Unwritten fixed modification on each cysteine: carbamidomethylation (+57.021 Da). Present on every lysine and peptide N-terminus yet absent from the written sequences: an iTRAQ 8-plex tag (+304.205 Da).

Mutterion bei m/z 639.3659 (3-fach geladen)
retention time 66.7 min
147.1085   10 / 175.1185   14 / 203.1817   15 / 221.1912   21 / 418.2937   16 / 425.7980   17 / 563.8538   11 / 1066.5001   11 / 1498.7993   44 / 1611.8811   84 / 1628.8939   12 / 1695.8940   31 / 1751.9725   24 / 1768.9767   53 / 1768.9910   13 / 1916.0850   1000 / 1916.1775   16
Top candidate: IKFEMEQNLR 99%
Molecular formula: C71[13C]14H142N22[15N]2O23S | Theoretical neutral mass: 1915.0811 Da | Mass error: -2.7 ppm | Backbone bonds with an ion: 5 of 9 | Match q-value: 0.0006 | Protein: Keratin, type I cytoskeletal 9 (KRT9, P35527) | Organism: Homo sapiens | Observed mass: 1915.076 Da | Order taken from the database: F3-E4, M5-N8
Assignments: {"1916.0850": "parent", "1611.8811": "b8-NH3", "1498.7993": "y9", "425.7980": "b2++", "418.2937": "b1", "175.1185": "y1", "1628.8939": "b8", "563.8538": "b4++", "1066.5001": "y8"}

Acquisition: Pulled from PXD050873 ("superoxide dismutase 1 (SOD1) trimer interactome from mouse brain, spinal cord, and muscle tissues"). The specimen is from Mus musculus. Tissue homogenized for total protein; purified SOD1 dimer/trimer proteins covalently linked to magnetic carboxyl beads for pull-down; bound proteins eluted and identified by MALDI TOF/TOF mass spectrometry (5800 TOF/TOF), results processed in Scaffold. The peptides come from proteins digested with trypsin. The peptides were measured on 5800 TOF/TOF.